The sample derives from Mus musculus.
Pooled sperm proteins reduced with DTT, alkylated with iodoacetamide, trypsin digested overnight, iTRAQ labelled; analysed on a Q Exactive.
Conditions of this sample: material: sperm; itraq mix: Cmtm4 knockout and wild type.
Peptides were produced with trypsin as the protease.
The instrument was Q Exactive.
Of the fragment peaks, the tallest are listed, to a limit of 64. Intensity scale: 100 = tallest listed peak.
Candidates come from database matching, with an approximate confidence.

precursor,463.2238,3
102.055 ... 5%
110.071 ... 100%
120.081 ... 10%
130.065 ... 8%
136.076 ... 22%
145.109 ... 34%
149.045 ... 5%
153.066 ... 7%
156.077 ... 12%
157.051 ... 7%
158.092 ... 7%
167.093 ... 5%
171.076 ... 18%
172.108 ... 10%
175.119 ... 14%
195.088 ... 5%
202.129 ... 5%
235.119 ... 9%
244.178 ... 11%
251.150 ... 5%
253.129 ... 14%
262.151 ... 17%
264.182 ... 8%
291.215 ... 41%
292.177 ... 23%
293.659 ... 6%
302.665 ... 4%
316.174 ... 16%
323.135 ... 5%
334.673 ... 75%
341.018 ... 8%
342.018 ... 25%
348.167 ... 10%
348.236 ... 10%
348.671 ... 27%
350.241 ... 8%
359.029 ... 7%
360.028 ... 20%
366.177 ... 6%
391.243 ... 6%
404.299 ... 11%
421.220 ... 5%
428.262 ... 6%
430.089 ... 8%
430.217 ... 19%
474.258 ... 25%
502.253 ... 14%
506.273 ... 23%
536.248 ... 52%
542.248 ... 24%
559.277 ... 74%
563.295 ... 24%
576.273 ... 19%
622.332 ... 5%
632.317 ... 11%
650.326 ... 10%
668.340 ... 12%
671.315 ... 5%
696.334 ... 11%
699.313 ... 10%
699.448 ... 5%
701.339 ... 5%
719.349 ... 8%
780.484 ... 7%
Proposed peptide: [+144.1021]-FEDYLNAESR
Posterior probability: 99%
Lower-ranked matches: -
Molecular formula: C58[13C]3H90N15[15N]O21 | Calculated mass: 1386.6537 Da | Share of listed intensity explained: 23% | Bond coverage: 7 of 9 | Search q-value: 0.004 | Source protein: Septin-7 (Septin7, O55131) | Residues: 137-146 | Organism: Mus musculus | Neutral mass: 1386.650 Da | Residues the ladder does not order: N6-E8
What each peak is: 536.248 b3 | 145.109 whole tag | 292.177 b1 | 136.076 imm Y | 576.273 y5 | 262.151 y2 | 175.119 y1 | 120.081 imm F | 699.313 b4 | 264.182 a1 | 158.092 y1-NH3 | 421.220 b2 | 671.315 a4 | 102.055 imm E